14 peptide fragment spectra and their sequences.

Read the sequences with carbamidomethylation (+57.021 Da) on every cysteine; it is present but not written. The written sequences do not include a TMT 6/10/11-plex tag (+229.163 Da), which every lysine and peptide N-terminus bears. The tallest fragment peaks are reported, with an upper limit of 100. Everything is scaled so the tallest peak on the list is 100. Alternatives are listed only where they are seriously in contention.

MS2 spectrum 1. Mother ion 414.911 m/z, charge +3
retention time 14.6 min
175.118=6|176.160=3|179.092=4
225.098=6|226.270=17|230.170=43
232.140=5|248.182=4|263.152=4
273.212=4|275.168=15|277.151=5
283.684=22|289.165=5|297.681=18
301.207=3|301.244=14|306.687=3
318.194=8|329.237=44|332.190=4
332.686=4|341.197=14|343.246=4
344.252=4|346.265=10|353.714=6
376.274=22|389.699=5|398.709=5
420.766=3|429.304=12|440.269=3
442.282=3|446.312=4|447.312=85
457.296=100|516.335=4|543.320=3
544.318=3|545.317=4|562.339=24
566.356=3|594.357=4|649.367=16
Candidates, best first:
1) INHSDAK: 95%
Measured neutral mass: 1241.711 Da
Order taken from the database: I1-N2
Interpreted peaks:
376.274: y1
447.312: y2
562.339: y3
649.367: y4
457.296: b2
594.357: b3
297.681: b3++
341.197: b4++
398.709: b5++
545.317: y3-NH3
440.269: b2-NH3
289.165: b3-NH3++
332.190: b4-H2O++
332.686: b4-NH3++
429.304: a2
566.356: a3
225.098: int HS
230.170: whole tag

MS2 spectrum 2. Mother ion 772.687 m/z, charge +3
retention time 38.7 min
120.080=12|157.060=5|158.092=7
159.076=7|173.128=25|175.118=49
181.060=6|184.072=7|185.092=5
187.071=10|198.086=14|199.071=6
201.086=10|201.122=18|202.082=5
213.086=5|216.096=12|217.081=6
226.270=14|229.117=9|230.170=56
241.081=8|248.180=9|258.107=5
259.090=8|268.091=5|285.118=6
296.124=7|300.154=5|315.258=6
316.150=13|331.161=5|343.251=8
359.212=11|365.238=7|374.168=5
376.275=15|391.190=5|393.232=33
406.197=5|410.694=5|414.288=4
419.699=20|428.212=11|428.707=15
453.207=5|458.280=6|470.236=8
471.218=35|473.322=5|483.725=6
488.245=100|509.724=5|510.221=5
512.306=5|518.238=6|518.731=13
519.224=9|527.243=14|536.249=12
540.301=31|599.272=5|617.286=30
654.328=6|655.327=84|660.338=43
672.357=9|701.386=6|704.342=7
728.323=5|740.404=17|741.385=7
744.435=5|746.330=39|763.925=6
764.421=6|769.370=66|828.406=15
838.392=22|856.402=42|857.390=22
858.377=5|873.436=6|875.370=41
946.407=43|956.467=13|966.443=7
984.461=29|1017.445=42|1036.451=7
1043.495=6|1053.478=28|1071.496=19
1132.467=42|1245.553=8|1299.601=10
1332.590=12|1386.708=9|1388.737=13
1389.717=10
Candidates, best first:
1) YFDNSQSLDAAEEEPSER: 99%
Measured neutral mass: 2315.039 Da
Order taken from the database: S16-E17
Interpreted peaks:
175.118: y1
391.190: y3
488.245: y4
617.286: y5
746.330: y6
875.370: y7
946.407: y8
1017.445: y9
1132.467: y10
1245.553: y11
1332.590: y12
393.232: b1
540.301: b2
655.327: b3
769.370: b4
856.402: b5
984.461: b6
1071.496: b7
1299.601: b9
158.092: y1-NH3
374.168: y3-NH3
470.236: y4-H2O
471.218: y4-NH3
599.272: y5-H2O
728.323: y6-H2O
838.392: b5-H2O
966.443: b6-H2O
1053.478: b7-H2O
365.238: a1
512.306: a2
828.406: a5
956.467: a6
1043.495: a7
159.076: int DA-CO
173.128: int SL-CO
184.072: int NS-H2O
185.092: int PS
187.071: int DA
198.086: int SQ-H2O
199.071: int SE-H2O
201.086: int AE
201.122: int SL
202.082: int NS
216.096: int SQ
217.081: int SE
229.117: int LD
241.081: int EE-H2O
258.107: int DAA
259.090: int EE
300.154: int LDA
316.150: int SLD
120.080: imm. F
230.170: whole tag

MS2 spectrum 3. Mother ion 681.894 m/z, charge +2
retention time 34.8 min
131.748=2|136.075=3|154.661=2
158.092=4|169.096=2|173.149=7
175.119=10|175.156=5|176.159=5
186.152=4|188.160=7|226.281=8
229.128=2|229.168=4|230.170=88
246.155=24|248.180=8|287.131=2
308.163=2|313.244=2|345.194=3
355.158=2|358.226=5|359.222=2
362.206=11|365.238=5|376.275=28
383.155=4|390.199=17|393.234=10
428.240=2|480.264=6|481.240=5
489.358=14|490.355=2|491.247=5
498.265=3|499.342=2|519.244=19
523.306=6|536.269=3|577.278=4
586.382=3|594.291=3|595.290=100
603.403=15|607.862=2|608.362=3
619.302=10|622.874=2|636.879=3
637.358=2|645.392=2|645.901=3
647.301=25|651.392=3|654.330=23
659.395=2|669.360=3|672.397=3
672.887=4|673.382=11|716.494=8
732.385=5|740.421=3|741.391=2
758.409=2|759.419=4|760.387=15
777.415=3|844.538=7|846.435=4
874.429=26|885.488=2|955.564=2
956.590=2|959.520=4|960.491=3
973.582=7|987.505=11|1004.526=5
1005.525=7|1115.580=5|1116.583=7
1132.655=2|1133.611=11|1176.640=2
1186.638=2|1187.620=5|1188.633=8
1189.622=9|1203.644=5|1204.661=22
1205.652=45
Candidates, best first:
1) CEQLNLK: 99%
Measured neutral mass: 1361.773 Da
Order taken from the database: none
Interpreted peaks:
376.275: y1
489.358: y2
603.403: y3
716.494: y4
844.538: y5
973.582: y6
390.199: b1
519.244: b2
647.301: b3
760.387: b4
874.429: b5
987.505: b6
586.382: y3-NH3
955.564: y6-H2O
362.206: a1
491.247: a2
619.302: a3
732.385: a4
846.435: a5
959.520: a6
672.887: p-H2O++
673.382: p-NH3++
230.170: whole tag

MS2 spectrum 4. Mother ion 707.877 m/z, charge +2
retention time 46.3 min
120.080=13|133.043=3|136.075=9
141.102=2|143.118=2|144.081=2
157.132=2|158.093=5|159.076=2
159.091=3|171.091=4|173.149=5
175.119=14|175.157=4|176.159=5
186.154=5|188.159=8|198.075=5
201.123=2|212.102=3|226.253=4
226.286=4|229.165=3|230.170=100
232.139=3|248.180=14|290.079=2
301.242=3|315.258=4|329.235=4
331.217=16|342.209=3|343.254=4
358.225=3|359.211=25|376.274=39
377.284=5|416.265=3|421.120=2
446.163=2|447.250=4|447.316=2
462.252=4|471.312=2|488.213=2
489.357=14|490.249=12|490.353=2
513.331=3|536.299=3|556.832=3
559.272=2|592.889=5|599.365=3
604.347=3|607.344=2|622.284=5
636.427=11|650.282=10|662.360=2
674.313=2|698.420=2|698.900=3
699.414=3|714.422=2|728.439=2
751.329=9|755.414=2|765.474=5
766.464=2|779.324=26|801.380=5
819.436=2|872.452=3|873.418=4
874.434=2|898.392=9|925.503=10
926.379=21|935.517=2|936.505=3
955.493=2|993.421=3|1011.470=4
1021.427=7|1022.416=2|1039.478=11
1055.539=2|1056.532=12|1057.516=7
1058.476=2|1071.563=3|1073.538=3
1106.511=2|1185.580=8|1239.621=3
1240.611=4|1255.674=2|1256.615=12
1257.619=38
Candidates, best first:
1) EMCEFLK: 99%
Measured neutral mass: 1413.739 Da
Order taken from the database: none
Interpreted peaks:
376.274: y1
489.357: y2
636.427: y3
765.474: y4
925.503: y5
1056.532: y6
359.211: b1
490.249: b2
650.282: b3
779.324: b4
926.379: b5
1039.478: b6
331.217: a1
462.252: a2
622.284: a3
751.329: a4
898.392: a5
421.120: int MCE
120.080: imm. F
133.043: imm. C(cam)
230.170: whole tag

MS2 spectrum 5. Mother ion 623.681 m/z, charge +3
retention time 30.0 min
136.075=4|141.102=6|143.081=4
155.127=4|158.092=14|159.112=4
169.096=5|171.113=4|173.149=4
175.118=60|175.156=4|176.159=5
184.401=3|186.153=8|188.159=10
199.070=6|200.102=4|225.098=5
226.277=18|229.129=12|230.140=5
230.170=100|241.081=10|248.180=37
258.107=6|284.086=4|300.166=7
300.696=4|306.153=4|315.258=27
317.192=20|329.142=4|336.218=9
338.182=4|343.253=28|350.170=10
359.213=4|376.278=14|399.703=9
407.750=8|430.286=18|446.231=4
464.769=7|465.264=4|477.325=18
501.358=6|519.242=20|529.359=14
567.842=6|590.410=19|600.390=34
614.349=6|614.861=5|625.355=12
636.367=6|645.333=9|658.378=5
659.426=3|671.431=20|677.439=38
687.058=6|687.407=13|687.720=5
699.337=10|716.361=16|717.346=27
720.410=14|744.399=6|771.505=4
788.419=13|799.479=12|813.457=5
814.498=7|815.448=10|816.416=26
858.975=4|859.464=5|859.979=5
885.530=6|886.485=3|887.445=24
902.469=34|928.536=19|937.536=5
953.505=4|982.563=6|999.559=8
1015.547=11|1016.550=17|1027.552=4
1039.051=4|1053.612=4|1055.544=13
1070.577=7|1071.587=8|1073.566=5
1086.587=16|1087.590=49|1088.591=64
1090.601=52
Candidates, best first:
1) ECPTVAPAHSLTK: 99%
Measured neutral mass: 1868.021 Da
Order taken from the database: P3-T4
Interpreted peaks:
376.278: y1
477.325: y2
590.410: y3
677.439: y4
814.498: y5
407.750: y5++
885.530: y6
1053.612: y8
359.213: b1
519.242: b2
717.346: b4
816.416: b5
887.445: b6
1055.544: b8
659.426: y4-H2O
567.842: y9-H2O++
699.337: b4-H2O
788.419: a5
1027.552: a8
230.170: whole tag

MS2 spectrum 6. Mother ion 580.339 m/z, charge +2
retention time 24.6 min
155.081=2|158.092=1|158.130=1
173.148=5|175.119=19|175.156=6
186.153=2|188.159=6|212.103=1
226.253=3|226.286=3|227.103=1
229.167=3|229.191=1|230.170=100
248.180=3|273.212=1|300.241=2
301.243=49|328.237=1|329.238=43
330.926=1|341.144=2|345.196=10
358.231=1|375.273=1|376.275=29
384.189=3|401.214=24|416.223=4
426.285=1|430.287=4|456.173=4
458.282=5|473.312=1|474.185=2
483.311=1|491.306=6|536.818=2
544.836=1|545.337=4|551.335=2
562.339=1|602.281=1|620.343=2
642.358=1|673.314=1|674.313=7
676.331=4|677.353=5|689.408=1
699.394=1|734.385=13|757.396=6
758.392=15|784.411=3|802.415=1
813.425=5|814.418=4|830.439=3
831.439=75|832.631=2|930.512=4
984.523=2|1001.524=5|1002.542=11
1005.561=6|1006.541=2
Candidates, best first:
1) VPGGEDK: 99%
Measured neutral mass: 1158.663 Da
Order taken from the database: none
Interpreted peaks:
376.275: y1
491.306: y2
620.343: y3
734.385: y5
831.439: y6
416.223: y6++
329.238: b1
426.285: b2
483.311: b3
813.425: y6-H2O
814.418: y6-NH3
301.243: a1
155.081: int PG
212.103: int PGG
341.144: int PGGE
456.173: int PGGED
230.170: whole tag

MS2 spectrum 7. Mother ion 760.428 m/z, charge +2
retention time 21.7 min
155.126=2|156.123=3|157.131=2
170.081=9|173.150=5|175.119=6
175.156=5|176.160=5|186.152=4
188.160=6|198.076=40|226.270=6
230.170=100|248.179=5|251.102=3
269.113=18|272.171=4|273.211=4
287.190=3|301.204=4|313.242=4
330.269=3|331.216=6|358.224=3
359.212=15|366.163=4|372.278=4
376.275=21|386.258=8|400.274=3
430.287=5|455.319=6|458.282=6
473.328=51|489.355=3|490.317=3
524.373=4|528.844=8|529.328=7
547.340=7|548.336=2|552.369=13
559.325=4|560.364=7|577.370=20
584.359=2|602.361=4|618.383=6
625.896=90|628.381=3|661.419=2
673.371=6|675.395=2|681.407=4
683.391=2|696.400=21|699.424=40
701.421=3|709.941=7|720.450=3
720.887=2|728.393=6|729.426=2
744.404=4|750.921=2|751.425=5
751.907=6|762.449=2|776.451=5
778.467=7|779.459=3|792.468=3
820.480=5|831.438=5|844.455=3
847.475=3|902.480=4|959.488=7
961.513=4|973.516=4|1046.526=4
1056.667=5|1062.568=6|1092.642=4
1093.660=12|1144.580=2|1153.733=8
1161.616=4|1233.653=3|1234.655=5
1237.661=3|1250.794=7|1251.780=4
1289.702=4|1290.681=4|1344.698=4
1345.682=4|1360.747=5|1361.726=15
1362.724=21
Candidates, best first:
1) EVTNASAAGNK: 90%
Measured neutral mass: 1518.841 Da
Order taken from the database: none
Interpreted peaks:
376.275: y1
490.317: y2
547.340: y3
618.383: y4
776.451: y6
847.475: y7
961.513: y8
1062.568: y9
359.212: b1
458.282: b2
559.325: b3
673.371: b4
744.404: b5
831.438: b6
902.480: b7
973.516: b8
1144.580: b10
529.328: y3-H2O
331.216: a1
430.287: a2
751.425: p-H2O++
751.907: p-NH3++
230.170: whole tag

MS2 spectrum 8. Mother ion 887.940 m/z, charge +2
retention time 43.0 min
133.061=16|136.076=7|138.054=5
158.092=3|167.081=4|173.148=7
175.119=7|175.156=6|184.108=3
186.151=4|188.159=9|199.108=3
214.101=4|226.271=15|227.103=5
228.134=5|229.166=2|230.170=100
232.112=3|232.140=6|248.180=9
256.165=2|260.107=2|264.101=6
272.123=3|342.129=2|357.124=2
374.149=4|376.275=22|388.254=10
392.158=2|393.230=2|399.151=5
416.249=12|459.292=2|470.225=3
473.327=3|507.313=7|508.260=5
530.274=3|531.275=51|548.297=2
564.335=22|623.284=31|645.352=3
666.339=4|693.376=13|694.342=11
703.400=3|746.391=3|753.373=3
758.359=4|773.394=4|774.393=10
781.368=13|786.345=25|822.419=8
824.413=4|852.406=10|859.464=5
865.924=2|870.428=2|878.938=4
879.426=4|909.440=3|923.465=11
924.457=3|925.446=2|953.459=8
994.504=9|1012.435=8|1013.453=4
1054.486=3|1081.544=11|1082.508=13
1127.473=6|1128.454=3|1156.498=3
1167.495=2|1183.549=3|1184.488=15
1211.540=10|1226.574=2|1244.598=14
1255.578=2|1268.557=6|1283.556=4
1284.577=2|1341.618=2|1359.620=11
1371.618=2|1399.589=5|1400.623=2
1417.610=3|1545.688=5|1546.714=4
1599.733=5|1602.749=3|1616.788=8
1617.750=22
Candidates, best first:
1) WDYSATEEGMK: 99%
Measured neutral mass: 1773.865 Da
Order taken from the database: none
Interpreted peaks:
376.275: y1
507.313: y2
564.335: y3
693.376: y4
822.419: y5
923.465: y6
994.504: y7
1081.544: y8
1244.598: y9
1359.620: y10
416.249: b1
531.275: b2
694.342: b3
781.368: b4
852.406: b5
953.459: b6
1082.508: b7
1211.540: b8
1268.557: b9
1399.589: b10
1226.574: y9-H2O
1341.618: y10-H2O
388.254: a1
666.339: a3
753.373: a4
824.413: a5
1183.549: a8
878.938: p-H2O++
879.426: p-NH3++
136.076: imm. Y
230.170: whole tag

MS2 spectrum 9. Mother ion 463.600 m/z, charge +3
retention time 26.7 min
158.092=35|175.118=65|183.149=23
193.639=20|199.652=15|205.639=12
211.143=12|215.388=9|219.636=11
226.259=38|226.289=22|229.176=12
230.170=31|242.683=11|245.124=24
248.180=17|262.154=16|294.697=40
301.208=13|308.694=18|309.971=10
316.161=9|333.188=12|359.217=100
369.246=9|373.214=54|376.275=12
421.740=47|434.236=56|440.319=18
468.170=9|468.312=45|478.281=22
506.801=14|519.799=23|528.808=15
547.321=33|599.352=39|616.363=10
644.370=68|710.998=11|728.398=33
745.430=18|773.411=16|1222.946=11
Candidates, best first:
1) RVMEPLTASR: 99%
Measured neutral mass: 1387.778 Da
Order taken from the database: V2-M3
Interpreted peaks:
175.118: y1
262.154: y2
333.188: y3
434.236: y4
547.321: y5
644.370: y6
773.411: y7
193.639: b1++
308.694: b3++
745.430: b4
373.214: b4++
421.740: b5++
478.281: b6++
528.808: b7++
158.092: y1-NH3
245.124: y2-NH3
316.161: y3-NH3
468.312: b2-NH3
599.352: b3-NH3
728.398: b4-NH3
519.799: b7-H2O++
183.149: int PL-CO
211.143: int PL
230.170: whole tag

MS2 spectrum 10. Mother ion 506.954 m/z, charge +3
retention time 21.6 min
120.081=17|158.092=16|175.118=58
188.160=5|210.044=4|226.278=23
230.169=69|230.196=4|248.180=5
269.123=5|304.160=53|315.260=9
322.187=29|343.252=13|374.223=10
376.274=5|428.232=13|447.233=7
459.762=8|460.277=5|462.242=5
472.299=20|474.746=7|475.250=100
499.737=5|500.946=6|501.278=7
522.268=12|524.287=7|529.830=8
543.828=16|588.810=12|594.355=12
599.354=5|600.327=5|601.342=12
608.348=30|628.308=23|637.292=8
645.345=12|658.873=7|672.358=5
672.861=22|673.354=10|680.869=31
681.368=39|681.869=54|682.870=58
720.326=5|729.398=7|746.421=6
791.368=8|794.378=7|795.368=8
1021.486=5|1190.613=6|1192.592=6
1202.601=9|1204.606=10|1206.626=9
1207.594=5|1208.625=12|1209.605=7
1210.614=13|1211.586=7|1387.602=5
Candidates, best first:
1) IEEQKEER: 99%
Measured neutral mass: 1517.840 Da
Order taken from the database: none
Interpreted peaks:
175.118: y1
304.160: y2
459.762: y5++
524.287: y6++
588.810: y7++
343.252: b1
472.299: b2
601.342: b3
729.398: b4
543.828: b5++
608.348: b6++
672.861: b7++
158.092: y1-NH3
599.354: b6-H2O++
315.260: a1
500.946: p-H2O+++
501.278: p-NH3+++
230.169: whole tag

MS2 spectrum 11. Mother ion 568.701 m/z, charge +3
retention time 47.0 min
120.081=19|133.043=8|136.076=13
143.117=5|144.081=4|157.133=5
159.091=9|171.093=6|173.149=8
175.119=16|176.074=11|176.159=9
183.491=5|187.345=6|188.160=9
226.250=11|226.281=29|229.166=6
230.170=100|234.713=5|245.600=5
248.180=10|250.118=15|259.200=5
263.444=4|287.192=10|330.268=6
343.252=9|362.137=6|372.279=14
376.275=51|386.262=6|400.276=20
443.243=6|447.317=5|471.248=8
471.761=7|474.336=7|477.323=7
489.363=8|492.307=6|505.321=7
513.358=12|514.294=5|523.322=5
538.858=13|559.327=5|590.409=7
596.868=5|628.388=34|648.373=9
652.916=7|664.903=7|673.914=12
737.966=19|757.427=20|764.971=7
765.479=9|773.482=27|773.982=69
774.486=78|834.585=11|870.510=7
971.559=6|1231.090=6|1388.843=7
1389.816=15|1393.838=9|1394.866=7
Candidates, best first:
1) GLIDEITKK: 99%
Measured neutral mass: 1703.081 Da
Order taken from the database: none
Interpreted peaks:
376.275: y1
834.585: y3
474.336: y4++
538.858: y5++
652.916: y7++
287.192: b1
400.276: b2
513.358: b3
628.388: b4
757.427: b5
870.510: b6
971.559: b7
664.903: b8++
259.200: a1
372.279: a2
471.248: int LIDE
230.170: whole tag

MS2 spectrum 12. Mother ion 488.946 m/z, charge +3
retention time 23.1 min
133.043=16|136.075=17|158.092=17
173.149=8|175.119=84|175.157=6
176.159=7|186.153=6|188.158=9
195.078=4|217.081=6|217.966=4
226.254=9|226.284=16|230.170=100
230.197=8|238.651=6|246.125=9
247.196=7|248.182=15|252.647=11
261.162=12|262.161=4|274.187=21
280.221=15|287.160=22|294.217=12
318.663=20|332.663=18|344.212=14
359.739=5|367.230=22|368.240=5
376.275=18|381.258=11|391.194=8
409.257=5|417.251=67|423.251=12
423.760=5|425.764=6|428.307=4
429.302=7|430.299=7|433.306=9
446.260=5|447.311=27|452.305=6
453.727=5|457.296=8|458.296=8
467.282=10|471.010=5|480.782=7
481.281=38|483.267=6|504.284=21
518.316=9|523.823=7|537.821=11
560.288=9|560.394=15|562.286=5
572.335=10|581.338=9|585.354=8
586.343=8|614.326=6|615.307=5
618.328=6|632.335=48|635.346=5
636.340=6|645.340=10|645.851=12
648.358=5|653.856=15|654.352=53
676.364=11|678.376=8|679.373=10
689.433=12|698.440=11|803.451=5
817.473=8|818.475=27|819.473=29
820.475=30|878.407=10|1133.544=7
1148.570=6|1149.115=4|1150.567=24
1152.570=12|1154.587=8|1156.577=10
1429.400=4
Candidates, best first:
1) KMDQISER: 99%
Measured neutral mass: 1463.816 Da
Order taken from the database: none
Interpreted peaks:
175.119: y1
391.194: y3
504.284: y4
252.647: y4++
632.335: y5
878.407: y7
294.217: b1++
359.739: b2++
417.251: b3++
481.281: b4++
537.821: b5++
581.338: b6++
645.851: b7++
158.092: y1-NH3
614.326: y5-H2O
615.307: y5-NH3
572.335: b6-H2O++
483.267: p-NH3+++
230.170: whole tag

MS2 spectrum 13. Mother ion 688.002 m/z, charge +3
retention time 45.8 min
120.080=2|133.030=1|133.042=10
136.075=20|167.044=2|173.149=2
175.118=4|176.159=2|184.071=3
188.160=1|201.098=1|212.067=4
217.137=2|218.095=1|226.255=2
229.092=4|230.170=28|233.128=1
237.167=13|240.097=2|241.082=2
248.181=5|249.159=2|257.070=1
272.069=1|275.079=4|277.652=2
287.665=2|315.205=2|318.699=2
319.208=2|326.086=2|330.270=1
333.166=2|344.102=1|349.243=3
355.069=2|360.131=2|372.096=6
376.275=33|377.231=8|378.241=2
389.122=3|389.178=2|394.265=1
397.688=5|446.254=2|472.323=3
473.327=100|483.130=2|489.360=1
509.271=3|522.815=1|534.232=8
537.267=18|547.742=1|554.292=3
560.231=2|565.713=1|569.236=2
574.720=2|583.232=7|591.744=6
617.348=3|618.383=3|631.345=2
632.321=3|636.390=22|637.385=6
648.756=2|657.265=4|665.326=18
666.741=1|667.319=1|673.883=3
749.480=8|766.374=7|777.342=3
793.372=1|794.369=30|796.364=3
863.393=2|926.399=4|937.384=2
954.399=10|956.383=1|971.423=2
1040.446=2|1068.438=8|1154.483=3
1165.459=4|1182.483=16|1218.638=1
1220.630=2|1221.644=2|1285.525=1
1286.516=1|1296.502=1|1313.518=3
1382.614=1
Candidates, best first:
1) FCQECNNMLYPK: 99%
Measured neutral mass: 2060.984 Da
Order taken from the database: F1-C2
Interpreted peaks:
376.275: y1
473.327: y2
237.167: y2++
636.390: y3
318.699: y3++
749.480: y4
537.267: b2
665.326: b3
794.369: b4
954.399: b5
1068.438: b6
1182.483: b7
1313.518: b8
618.383: y3-H2O
777.342: b4-NH3
1165.459: b7-NH3
1296.502: b8-NH3
349.243: a1
509.271: a2
766.374: a4
926.399: a5
1040.446: a6
1154.483: a7
1285.525: a8
201.098: int NN-CO
229.092: int NN
275.079: int CN
360.131: int NNM
389.122: int CNN
120.080: imm. F
133.042: imm. C(cam)
136.075: imm. Y
230.170: whole tag

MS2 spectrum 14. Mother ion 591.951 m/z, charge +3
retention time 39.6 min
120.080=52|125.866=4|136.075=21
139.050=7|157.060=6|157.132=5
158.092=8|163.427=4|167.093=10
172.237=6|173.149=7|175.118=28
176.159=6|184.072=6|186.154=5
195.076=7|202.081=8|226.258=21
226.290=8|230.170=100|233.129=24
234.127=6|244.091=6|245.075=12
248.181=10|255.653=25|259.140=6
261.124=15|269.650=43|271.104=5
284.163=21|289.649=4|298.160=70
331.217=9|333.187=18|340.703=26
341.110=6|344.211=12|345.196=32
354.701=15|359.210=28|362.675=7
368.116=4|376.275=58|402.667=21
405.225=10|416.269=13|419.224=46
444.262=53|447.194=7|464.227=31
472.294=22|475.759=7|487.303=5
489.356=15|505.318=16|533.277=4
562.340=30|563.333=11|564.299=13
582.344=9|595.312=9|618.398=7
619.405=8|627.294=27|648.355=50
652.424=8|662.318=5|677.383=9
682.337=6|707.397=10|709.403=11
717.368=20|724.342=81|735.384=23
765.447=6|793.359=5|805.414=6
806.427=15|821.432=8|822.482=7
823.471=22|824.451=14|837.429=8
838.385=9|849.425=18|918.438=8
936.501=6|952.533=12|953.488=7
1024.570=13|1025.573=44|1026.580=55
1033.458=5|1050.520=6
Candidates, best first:
1) DVFGSNSNPYMGTR: 99%
Measured neutral mass: 1772.831 Da
Order taken from the database: F3-G4, G12-T13
Interpreted peaks:
175.118: y1
333.187: y3
464.227: y4
627.294: y5
724.342: y6
362.675: y6++
838.385: y7
345.196: b1
444.262: b2
648.355: b4
735.384: b5
849.425: b6
158.092: y1-NH3
259.140: y2-NH3
717.368: b5-H2O
416.269: a2
563.333: a3
821.432: a6
120.080: imm. F
136.075: imm. Y
230.170: whole tag

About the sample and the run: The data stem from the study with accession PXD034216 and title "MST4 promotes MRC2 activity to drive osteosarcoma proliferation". The origin of the sample is Homo sapiens. Recorded for this sample: strain: SaOS-2; material: osteosarcoma cells; tmt mix: MST4 overexpression and empty vector control, three replicates each. The protein sample was treated with trypsin for digestion. Run on Orbitrap Fusion, fragmented with HCD.